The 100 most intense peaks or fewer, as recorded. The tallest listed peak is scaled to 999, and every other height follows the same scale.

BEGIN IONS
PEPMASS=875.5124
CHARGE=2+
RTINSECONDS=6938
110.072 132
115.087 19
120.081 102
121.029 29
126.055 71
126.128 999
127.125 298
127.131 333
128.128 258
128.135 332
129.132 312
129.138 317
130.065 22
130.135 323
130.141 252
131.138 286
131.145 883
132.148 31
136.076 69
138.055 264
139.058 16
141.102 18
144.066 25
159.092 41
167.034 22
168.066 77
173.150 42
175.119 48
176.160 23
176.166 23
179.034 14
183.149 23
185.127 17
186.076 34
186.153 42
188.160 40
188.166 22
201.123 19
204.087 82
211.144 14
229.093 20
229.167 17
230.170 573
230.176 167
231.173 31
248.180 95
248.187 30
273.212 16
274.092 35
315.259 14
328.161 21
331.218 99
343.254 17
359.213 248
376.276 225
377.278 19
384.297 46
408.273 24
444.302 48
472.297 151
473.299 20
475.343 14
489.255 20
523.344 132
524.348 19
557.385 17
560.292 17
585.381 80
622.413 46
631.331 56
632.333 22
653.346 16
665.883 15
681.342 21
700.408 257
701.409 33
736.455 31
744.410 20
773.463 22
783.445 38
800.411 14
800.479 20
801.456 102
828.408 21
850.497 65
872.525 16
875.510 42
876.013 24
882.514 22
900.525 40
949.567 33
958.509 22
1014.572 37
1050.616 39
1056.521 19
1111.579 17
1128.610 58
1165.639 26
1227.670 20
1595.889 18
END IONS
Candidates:
- [TMT6plex]-ELLDTVNNVFK[TMT6plex] (confidence 0.99)
Chemical formula: C74[13C]8H134N16[15N]2O23; Monoisotopic mass: 1749.0078 Da; Precursor mass error: +1.4 ppm; Bond coverage: 10 of 10; Source protein: Programmed cell death protein 10 (PDCD10, Q9BUL8); Species: Homo sapiens; Precursor neutral mass: 1749.010 Da; Residues whose order the peaks leave open: none
Peaks accounted for: 126.128: reporter | 131.145: reporter | 230.170: intact tag | 127.131: reporter | 128.135: reporter | 130.135: reporter | 129.138: reporter | 129.132: reporter | 127.125: reporter | 131.138: reporter | 128.128: reporter | 700.408: b4 | 130.141: reporter | 359.213: b1 | 376.276: y1 | 472.297: b2 | 523.344: y2 | 120.081: immonium F | 801.456: b5 | 331.218: a1 | 585.381: b3 | 850.497: y5 | 1128.610: b8 | 444.302: a2 | 622.413: y3 | 875.510: p++ | 900.525: b6 | 1050.616: y7 | 783.445: b5-H2O | 1014.572: b7 | 701.409: b4 M+1 | 949.567: y6 | 132.148: reporter M+1 | 231.173: intact tag M+1 | 736.455: y4 | 1165.639: y8 | 876.013: p++ M+1 | 773.463: a5 | 882.514: b6-H2O | 328.161: internal VNN | 229.093: internal NN | 1227.670: b9 | 473.299: b2 M+1 | 524.348: y2 M+1 | 377.278: y1 M+1 | 201.123: internal TV | 557.385: a3 | 1111.579: b8-NH3 | 872.525: a6

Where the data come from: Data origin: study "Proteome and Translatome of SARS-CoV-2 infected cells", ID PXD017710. The sample is from Homo sapiens. Experimental condition: run type: fraction series; material: cells; fraction: 6. Digest: trypsin. Spectra were recorded on Q Exactive HF using HCD fragmentation.